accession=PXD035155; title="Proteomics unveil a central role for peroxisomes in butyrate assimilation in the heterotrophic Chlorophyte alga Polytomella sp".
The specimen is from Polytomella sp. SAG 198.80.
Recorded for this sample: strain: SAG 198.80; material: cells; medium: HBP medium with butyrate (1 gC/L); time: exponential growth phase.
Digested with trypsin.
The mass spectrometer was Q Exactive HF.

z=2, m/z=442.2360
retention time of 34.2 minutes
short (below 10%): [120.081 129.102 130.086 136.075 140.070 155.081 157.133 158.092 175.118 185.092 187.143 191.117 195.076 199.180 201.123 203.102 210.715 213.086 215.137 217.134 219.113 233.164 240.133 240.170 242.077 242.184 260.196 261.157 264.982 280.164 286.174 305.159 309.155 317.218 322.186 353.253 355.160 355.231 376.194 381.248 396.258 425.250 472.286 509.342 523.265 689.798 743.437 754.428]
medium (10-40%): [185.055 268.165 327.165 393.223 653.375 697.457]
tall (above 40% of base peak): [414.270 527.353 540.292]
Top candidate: ETLFAFR
Probability: 99%
Mods: none; Elemental formula: C42H62N10O11; Bonds covered: 6 of 6; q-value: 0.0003
Peak identities: y4 540.292, y5 653.375, y3 393.223, imm. F 120.081, y2 322.186, y1 175.118, y6 754.428, y4-NH3 523.265, y2-NH3 305.159, b2-H2O 213.086, y3-NH3 376.194, a2 203.102, y1-NH3 158.092